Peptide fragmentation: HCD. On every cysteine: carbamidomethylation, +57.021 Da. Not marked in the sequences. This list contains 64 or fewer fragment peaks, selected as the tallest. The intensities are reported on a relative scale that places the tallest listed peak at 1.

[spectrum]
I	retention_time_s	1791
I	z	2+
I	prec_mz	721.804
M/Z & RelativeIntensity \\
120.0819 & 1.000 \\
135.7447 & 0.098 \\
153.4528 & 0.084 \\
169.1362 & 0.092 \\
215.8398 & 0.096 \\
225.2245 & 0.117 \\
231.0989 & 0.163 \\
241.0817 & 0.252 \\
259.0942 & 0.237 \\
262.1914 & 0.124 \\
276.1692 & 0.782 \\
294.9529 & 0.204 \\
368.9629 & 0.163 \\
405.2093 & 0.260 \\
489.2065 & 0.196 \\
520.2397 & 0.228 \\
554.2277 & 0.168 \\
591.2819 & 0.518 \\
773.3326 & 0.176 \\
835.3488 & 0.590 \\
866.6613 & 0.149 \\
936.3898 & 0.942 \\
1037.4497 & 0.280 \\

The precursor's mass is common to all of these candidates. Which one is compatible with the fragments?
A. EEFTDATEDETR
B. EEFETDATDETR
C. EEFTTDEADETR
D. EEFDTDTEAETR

Option C. Matched b and y ions per candidate: 6 for A, 5 for B, 8 for C and 4 for D.

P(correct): 99%
Marked peaks: 120.08 imm. F, 936.39 y8, 276.17 y2, 835.35 y7, 591.28 y5, 1037.45 y9, 405.21 y3, 241.08 b2-H2O, 259.09 b2, 520.24 y4, 489.21 b4-H2O, 231.10 a2